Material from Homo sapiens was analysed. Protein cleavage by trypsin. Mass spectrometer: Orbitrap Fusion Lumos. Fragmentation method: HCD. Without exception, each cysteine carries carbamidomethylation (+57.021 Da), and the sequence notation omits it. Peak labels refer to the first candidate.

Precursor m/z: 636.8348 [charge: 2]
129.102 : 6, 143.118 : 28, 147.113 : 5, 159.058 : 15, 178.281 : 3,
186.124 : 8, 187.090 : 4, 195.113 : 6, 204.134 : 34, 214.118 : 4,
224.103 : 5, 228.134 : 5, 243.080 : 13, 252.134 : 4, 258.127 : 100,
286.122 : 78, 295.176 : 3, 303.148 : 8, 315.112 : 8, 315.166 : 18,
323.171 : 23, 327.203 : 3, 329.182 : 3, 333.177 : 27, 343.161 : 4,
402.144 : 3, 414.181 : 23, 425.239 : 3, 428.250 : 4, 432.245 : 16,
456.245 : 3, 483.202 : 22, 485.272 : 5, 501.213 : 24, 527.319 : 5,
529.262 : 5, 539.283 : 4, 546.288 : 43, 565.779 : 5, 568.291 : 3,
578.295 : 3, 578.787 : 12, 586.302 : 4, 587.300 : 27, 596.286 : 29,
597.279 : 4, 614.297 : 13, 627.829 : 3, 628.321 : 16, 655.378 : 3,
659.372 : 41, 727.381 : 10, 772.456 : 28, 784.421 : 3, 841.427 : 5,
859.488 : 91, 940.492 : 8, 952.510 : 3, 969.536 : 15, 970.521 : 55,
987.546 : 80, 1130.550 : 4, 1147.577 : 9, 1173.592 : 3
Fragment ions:
m/z 147.113: y1
m/z 204.134: y2
m/z 333.177: y3
m/z 432.245: y4
m/z 546.288: y5
m/z 659.372: y6
m/z 772.456: y7
m/z 859.488: y8
m/z 987.546: y9
m/z 1147.577: y10
m/z 286.122: b2
m/z 414.181: b3
m/z 501.213: b4
m/z 614.297: b5
m/z 727.381: b6
m/z 841.427: b7
m/z 940.492: b8
m/z 129.102: y1-H2O
m/z 186.124: y2-H2O
m/z 315.166: y3-H2O
m/z 529.262: y5-NH3
m/z 969.536: y9-H2O
m/z 970.521: y9-NH3
m/z 485.272: y9-H2O++
m/z 1130.550: y10-NH3
m/z 565.779: y10-NH3++
m/z 483.202: b4-H2O
m/z 596.286: b5-H2O
m/z 258.127: a2
m/z 586.302: a5
m/z 627.829: prec-H2O++
m/z 628.321: prec-NH3++
m/z 214.118: int. NV
m/z 228.134: int. IN
m/z 327.203: int. INV
m/z 329.182: int. QSL
m/z 343.161: int. NVE
m/z 428.250: int. SLIN
m/z 456.245: int. INVE
Assignment: [+26.0157]-VCQSLINVEGK, 90%
Calculated monoisotopic mass: 1271.6544 Da | Mass error: +0.5 ppm | Explained intensity: 81% | Bonds covered: 10 of 10 | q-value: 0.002 | Source protein: Type 1 phosphatidylinositol 4,5-bisphosphate 4-phosphatase (PIP4P1, Q86T03) | Location: 86-96 | Organism: Homo sapiens | Observed mass: 1271.655 Da